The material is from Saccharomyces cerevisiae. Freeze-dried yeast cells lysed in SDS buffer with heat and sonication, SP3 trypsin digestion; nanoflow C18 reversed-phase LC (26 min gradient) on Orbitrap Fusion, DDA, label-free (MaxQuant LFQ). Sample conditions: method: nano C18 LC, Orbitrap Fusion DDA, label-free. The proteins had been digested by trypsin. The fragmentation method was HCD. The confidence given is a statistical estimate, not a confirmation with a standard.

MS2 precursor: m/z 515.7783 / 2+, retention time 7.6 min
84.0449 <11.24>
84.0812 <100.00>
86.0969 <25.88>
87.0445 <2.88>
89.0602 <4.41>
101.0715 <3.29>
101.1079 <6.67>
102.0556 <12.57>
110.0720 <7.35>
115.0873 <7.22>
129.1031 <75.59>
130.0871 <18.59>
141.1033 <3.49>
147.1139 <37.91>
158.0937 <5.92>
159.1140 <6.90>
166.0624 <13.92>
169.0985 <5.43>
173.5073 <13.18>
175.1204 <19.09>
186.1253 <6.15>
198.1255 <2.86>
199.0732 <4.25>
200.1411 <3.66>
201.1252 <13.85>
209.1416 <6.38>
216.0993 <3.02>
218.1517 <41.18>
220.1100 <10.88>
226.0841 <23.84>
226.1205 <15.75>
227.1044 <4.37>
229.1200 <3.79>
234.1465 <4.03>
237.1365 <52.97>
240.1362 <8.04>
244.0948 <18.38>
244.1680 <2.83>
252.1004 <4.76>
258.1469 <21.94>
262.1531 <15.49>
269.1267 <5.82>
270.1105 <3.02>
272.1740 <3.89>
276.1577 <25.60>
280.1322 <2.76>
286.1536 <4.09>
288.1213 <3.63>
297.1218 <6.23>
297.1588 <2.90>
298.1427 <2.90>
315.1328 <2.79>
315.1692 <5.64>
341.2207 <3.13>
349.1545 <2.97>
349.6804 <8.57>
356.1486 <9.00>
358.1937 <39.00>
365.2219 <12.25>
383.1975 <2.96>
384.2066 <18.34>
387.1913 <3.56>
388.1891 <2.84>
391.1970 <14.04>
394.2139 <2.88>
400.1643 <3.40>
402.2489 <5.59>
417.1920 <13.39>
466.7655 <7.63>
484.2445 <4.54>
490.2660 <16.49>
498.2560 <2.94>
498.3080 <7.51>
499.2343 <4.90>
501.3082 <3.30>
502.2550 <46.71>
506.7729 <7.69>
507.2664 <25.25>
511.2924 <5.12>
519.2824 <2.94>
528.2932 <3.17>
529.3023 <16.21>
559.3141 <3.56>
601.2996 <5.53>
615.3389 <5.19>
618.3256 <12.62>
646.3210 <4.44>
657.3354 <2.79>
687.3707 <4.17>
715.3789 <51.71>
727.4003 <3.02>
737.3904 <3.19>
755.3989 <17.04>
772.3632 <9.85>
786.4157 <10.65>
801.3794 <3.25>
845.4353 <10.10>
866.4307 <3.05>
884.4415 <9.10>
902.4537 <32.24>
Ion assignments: y(1) = 147.11, y(2) = 276.16, y(4) = 502.26, y(5) = 615.34, y(7) = 845.44, y(8) = 902.45, b(2) = 186.13, b(3) = 315.17, b(5) = 529.30, b(7) = 755.40, b(8) = 884.44, y(1)-H2O = 129.10, y(1)-NH3 = 130.09, y(2)-H2O = 258.15, y(3)-H2O = 387.19, y(4)-H2O = 484.24, b(2)-NH3 = 169.10, b(3)-H2O = 297.16, b(3)-NH3 = 298.14, b(5)-H2O = 511.29, b(7)-H2O = 737.39, b(8)-H2O = 866.43, a(1) = 101.11, a(5) = 501.31, a(7) = 727.40, p-H2O²⁺ = 506.77, p-NH3²⁺ = 507.27, int(GET-H2O) = 270.11, int(GET) = 288.12, int(PEE) = 356.15, imm. E-H2O = 84.04, imm. K-NH3 = 84.08, imm. L/I = 86.10, imm. E = 102.06
Assignment: KGETLPEEK (0.99)
Formula: C44H75N11O17 | Theoretical neutral mass: 1029.5342 Da | Protein match: Lysine--tRNA ligase, cytoplasmic (KRS1, P15180) | Position in protein: 115-123 | Measured neutral mass: 1029.542 Da